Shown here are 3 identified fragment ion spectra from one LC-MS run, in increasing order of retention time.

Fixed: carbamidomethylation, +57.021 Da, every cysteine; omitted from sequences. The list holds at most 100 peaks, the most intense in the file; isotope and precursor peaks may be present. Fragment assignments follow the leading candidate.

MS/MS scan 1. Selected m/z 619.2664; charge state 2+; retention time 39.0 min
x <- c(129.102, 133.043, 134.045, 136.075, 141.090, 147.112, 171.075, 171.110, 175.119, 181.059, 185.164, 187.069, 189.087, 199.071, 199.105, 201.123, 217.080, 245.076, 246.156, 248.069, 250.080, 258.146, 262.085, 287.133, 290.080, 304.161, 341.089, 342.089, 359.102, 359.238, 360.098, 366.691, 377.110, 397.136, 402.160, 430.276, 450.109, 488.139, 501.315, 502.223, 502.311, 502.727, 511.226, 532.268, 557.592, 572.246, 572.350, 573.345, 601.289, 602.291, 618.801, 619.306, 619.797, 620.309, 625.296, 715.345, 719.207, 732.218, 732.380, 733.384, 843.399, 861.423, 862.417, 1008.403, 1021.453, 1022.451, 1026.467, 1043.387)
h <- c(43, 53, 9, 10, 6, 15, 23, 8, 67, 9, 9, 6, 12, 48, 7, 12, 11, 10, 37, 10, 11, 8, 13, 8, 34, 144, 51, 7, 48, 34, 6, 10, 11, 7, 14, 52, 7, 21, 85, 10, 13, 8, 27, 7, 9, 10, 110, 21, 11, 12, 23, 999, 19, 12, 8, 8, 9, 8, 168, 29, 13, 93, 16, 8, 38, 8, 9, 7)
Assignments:
175.119	y1
246.156	y2
359.238	y3
430.276	y4
501.315	y5
572.350	y6
732.380	y7
366.691	y7++
861.423	y8
1021.453	y9
511.226	y9++
217.080	b2
377.110	b3
715.345	y7-NH3
502.223	y9-H2O++
199.071	b2-H2O
359.102	b3-H2O
488.139	b4-H2O
719.207	b6-H2O
189.087	a2
248.069	int. SC
262.085	int. CE-CO
290.080	int. CE
450.109	int. CEC
133.043	C(cam) immonium
134.045	C(cam) immonium isotope
502.727	y9-H2O++ isotope
733.384	y7 isotope
1022.451	y9 isotope
Best candidate: ESCECAAALAR - 99%
Elemental formula: C47H80N16O19S2 | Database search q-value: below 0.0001 | Order taken from the database: E1-S2

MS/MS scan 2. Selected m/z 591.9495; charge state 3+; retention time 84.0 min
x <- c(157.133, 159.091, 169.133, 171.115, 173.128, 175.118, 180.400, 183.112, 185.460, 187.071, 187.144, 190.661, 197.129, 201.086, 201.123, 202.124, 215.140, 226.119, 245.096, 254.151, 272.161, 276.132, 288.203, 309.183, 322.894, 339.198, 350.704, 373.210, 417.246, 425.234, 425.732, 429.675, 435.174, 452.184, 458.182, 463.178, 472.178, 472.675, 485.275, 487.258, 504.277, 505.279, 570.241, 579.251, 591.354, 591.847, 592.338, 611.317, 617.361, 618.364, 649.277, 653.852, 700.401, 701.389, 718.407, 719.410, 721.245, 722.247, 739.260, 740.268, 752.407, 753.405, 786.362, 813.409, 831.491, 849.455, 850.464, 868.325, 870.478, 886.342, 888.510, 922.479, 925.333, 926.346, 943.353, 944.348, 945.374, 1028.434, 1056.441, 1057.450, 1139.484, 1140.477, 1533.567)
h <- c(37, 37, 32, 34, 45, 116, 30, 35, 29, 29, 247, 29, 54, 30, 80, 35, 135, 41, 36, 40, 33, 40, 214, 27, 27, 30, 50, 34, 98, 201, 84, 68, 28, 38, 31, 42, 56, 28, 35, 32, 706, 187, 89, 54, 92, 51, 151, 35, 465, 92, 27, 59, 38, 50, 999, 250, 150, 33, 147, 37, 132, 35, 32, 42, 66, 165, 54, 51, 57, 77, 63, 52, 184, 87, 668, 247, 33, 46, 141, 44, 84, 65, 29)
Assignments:
175.118	y1
288.203	y2
417.246	y3
504.277	y4
617.361	y5
309.183	y5++
718.407	y6
831.491	y7
888.510	y8
201.086	b2
452.184	b4
739.260	b7
886.342	b8
943.353	b9
472.178	b9++
1056.441	b10
579.251	b11++
487.258	y4-NH3
700.401	y6-H2O
701.389	y6-NH3
350.704	y6-H2O++
721.245	b7-H2O
868.325	b8-H2O
925.333	b9-H2O
463.178	b9-H2O++
1139.484	b11-H2O
570.241	b11-H2O++
1028.434	a10
173.128	int. LS-CO
183.112	int. LS-H2O
187.144	int. IT-CO
197.129	int. IT-H2O
201.123	int. LS
215.140	int. IT
254.151	int. GIT-H2O
272.161	int. GIT
505.279	y4 isotope
618.364	y5 isotope
719.410	y6 isotope
722.247	b7-H2O isotope
740.268	b7 isotope
944.348	b9 isotope
1057.450	b10 isotope
Best candidate: EANHDGDFGITLSELR - 99%
Elemental formula: C75H116N22O28 | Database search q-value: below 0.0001 | Order taken from the database: E1-A2, N3-H4, D5-D7

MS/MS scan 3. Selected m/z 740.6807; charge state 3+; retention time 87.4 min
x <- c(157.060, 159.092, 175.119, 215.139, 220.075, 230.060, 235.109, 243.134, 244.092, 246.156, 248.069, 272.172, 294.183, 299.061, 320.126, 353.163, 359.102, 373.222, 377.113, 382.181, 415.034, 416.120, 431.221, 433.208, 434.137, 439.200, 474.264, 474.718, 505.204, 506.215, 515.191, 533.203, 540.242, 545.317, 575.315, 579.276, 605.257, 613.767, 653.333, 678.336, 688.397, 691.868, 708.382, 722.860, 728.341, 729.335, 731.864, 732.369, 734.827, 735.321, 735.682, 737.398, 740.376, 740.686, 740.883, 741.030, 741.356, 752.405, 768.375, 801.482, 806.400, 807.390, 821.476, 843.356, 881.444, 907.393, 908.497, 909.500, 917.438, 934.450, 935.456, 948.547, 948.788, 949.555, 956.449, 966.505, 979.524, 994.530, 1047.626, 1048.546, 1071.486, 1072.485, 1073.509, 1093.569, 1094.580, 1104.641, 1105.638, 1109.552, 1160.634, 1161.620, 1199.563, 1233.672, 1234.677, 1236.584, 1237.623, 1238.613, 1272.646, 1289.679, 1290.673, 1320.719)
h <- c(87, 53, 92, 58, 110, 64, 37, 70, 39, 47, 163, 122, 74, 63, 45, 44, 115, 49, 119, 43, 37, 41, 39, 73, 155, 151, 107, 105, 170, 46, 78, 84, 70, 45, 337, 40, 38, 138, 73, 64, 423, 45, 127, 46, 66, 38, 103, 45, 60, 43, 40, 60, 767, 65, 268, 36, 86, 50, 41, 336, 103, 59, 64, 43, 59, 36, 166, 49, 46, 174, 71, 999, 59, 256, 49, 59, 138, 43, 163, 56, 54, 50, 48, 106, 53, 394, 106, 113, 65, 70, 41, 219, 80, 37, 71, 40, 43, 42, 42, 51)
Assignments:
294.183	y2
653.333	y5
752.405	y6
881.444	y7
994.530	y8
1109.552	y9
934.450	y16++
353.163	b3
382.181	b7++
439.200	b8++
474.718	b9++
613.767	b11++
734.827	b13++
907.393	b16++
605.257	b11-NH3++
740.686	precursor+++
Best candidate: NTHATTHNAYDLEVMDIFK - 90%
Elemental formula: C97H146N26O32S | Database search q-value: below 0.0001 | Order taken from the database: N1-H3, A4-H7, M15-D16, F18-K19

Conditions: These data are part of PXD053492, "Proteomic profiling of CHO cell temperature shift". Source organism: Cricetulus griseus. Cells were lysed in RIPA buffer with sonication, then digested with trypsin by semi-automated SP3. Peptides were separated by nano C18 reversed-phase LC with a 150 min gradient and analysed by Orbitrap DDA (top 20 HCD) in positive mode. Sample conditions: strain: CHO-K1 (monoclonal antibody producing); material: cells; medium: SFM-II; treatment: 37 °C (no shift). Protease for the digest: trypsin. Instrument = Orbitrap Eclipse; fragmentation = HCD.